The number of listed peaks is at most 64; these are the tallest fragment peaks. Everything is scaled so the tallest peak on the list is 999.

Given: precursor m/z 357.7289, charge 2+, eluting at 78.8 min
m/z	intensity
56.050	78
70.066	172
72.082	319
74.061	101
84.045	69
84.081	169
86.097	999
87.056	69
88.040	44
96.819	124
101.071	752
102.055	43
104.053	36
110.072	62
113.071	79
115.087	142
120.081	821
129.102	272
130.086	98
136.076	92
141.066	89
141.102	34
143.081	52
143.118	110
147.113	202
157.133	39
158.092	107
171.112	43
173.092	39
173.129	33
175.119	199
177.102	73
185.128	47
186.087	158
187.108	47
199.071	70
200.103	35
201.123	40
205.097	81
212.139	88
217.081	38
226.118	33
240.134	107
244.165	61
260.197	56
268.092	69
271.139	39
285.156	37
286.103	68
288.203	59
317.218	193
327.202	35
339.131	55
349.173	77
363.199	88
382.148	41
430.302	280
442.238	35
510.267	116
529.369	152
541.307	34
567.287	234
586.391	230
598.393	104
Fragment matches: 147.113 y1 | 260.197 y2 | 317.218 y3 | 430.302 y4 | 529.369 y5 | 586.391 y6 | 186.087 b2 | 285.156 b3 | 129.102 y1-H2O | 130.086 y1-NH3 | 101.071 a1 | 158.092 a2 | 143.118 internal LG-CO | 171.112 internal LG | 327.202 internal GVLG | 72.082 V immonium | 84.081 K-NH3 immonium | 86.097 L/I immonium
Putative peptide: (cam)-AGVLGLK
Confidence in the match: 85%
Elemental formula: C32H59N9O9
Theoretical neutral mass: 713.4436 Da
Precursor error: -0.5 ppm
Bond coverage: 6 of 6
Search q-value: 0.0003
Observed mass: 713.443 Da
Order taken from the database: none

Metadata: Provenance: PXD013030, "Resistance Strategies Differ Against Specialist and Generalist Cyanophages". Sample conditions: organism: Synechococcus; treatment: cyanophage infection. The peptides result from digestion with trypsin. The measurements used Q Exactive as the mass spectrometer and HCD for fragmentation.